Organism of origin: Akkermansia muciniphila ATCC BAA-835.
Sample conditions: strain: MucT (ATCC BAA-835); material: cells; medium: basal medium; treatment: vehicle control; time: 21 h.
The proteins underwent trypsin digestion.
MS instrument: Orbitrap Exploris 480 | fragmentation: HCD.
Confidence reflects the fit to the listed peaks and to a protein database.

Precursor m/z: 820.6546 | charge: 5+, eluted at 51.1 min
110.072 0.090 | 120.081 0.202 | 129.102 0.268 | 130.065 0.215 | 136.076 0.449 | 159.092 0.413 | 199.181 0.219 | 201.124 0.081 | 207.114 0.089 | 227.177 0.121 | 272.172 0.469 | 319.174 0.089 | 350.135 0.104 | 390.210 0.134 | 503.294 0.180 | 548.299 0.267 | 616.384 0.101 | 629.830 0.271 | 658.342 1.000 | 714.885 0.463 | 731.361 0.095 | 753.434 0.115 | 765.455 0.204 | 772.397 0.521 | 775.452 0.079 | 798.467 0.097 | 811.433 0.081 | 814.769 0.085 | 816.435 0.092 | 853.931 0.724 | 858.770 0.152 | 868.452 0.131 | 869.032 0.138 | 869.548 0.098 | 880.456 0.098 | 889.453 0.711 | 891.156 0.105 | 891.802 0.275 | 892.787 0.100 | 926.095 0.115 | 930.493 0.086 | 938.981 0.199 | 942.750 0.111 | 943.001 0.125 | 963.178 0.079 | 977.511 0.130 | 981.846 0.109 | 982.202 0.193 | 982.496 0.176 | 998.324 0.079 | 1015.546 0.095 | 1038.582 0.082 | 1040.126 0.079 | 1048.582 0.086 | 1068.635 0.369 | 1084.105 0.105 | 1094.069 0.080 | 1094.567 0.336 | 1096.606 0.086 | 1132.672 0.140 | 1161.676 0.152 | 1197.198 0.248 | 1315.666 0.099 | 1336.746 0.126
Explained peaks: y3 +SGR = 319.174 | y4 +A = 390.210 | y5 +L = 503.294 | y6 +I = 616.384 | y7 +H = 753.434 | y8 +D = 868.452 | y10 +GL = 1038.582 | y11++ +G = 548.299 | y12++ +Y = 629.830 | y13 +G = 1315.666 | y13++ = 658.342 | y14++ +I = 714.885 | y15++ +D = 772.397 | y16++ +Y = 853.931 | y17++ +A = 889.453 | y18++ +W = 982.496 | b2 +LL = 227.177 | b15++ = 869.032 | b19++ = 1040.126 | b20++ +G = 1068.635 | b21++ +W = 1161.676 | b22++ +A = 1197.198 | b22+++ = 798.467 | b24+++ +YD = 891.156 | y17-H2O++ = 880.456 | a2 = 199.181 | internal AYD = 350.135 | imm H = 110.072 | imm Y = 136.076 | imm W = 159.092
Candidates:
  LLTLADKLVRKSVWILGGDGWAYDIGYGGLDHILASGR (prob. 90%)
Calculated mass: 4098.2055 Da
Precursor error: +7.6 ppm
Matched intensity: 61%
Taxon: Akkermansia muciniphila